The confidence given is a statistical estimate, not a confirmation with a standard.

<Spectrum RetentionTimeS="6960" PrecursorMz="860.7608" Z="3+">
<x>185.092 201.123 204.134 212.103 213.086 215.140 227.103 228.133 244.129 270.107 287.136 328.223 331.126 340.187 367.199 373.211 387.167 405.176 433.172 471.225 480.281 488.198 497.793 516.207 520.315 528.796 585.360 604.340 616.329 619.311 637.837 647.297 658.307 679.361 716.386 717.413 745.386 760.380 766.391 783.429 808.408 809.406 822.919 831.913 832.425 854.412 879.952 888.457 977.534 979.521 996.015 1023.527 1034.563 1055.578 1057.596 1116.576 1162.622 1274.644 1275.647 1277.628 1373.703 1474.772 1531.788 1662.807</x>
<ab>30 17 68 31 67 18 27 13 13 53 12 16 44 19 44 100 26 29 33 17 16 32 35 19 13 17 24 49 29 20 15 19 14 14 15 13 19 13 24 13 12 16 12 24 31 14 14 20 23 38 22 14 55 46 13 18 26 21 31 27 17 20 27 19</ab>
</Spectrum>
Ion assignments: 204.134 y2 +GK | 367.199 y3 +Y | 480.281 y4 +L | 809.406 y7 +NQS | 979.521 y9 +GI | 1116.576 y10 +H | 1274.644 y12 +GT | 637.837 y12^2 | 1373.703 y13 +V | 1474.772 y14 +T | 1531.788 y15 +G | 766.391 y15^2 | 1662.807 y16 +M | 831.913 y16^2 | 888.457 y17^2 +L | 822.919 y16-H2O^2 | 879.952 y17-NH3^2 | 228.133 a3 | 270.107 int. PDG | 328.223 int. TLL | 433.172 int. PDGY | 1275.647 y12+i
Call: SAPDGYTLLMGTVGTHGINQSLYGK
Confidence in the match: confident
Monoisotopic mass: 2579.2690 Da; Precursor mass error: -3.3 ppm; Explained intensity: 34%; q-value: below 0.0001; Source protein: Extra-cytoplasmic Solute Receptor protein (bug, Q1LIK9); Position in protein: 87-111; Protein's organism: Cupriavidus metallidurans

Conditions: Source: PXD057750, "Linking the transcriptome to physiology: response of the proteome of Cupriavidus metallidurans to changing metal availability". This one is from Cupriavidus metallidurans CH34. Sample conditions: medium: Tris-buffered mineral salt medium with sodium gluconate. Proteins were proteolysed with trypsin. Instrument: Orbitrap Exploris 480 (fragmentation by HCD).